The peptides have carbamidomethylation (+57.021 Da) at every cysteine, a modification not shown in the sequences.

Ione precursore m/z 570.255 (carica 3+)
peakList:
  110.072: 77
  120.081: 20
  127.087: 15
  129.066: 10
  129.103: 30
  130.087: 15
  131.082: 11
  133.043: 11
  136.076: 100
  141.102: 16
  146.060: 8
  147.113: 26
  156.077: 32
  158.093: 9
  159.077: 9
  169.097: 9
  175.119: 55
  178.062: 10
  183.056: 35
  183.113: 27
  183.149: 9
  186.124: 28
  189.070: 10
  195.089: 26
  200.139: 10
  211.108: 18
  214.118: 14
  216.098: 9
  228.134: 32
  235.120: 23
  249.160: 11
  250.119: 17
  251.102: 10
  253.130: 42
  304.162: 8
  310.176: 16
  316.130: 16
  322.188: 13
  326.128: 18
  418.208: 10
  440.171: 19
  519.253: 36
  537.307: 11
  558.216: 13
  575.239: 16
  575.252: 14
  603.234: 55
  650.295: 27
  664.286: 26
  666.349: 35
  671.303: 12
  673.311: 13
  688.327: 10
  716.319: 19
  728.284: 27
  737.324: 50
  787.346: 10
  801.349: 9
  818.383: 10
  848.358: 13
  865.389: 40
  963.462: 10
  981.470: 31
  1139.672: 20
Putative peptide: GHMNYLQQSMTNER (confidence 99%)
Measured neutral mass: 1707.743 Da | Order not fixed by the main ion series: G1-H2
Annotation:
y1 175.119
y2 304.162
y3 418.208
y4 519.253
y5 650.295
y6 737.324
y7 865.389
b2 195.089
b3 326.128
b4 440.171
b5 603.234
b6 716.319
y1-NH3 158.093
y7-NH3 848.358
a5 575.239
a6 688.327
int(QS) 216.098
imm H 110.072
imm Y 136.076

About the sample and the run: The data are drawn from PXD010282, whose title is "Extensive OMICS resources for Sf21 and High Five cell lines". Organisms in this study: Spodoptera frugiperda and Trichoplusia ni. Experimental condition: strain: Sf21; material: cells; extract: tryptic peptides, high pH reversed-phase prefractionated; method: MaxQuant Andromeda peak list, HCD FTMS. Protein cleavage by trypsin. Fragment peaks have been charge-reduced to 1+ wherever their charge could be determined.